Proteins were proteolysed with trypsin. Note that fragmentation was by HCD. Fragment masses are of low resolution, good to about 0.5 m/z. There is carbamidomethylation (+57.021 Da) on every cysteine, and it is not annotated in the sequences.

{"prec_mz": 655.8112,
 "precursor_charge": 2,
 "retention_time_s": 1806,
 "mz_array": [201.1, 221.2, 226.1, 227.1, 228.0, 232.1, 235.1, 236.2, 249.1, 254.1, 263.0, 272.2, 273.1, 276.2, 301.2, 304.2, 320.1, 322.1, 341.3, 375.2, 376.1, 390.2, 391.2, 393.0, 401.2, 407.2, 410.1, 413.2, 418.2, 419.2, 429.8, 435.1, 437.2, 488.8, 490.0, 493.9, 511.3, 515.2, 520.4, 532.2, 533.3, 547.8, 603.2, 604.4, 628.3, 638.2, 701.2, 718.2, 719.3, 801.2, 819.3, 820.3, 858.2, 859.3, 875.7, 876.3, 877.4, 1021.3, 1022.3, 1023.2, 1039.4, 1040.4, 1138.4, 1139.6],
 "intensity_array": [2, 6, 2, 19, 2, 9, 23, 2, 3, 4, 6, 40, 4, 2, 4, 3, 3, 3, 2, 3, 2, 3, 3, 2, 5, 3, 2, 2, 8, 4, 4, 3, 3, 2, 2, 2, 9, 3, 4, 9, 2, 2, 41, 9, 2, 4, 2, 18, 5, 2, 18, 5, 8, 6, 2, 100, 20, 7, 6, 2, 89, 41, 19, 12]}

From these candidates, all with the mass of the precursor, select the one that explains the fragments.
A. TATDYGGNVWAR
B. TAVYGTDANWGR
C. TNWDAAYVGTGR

B - TAVYGTDANWGR.

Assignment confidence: confident, 99%
Peak identities: 232.1 y2, 254.1 b3-H2O, 272.2 b3, 407.2 a4, 418.2 y3, 435.1 b4, 511.3 y9-H2O++, 515.2 y4-NH3, 532.2 y4, 533.3 y4 M+1, 603.2 y5, 604.4 y5 M+1, 701.2 y6-NH3, 718.2 y6, 719.3 y6 M+1, 819.3 y7, 820.3 y7 M+1, 858.2 y8-H2O, 876.3 y8, 877.4 y8 M+1, 1021.3 y9-H2O, 1039.4 y9, 1040.4 y9 M+1, 1138.4 y10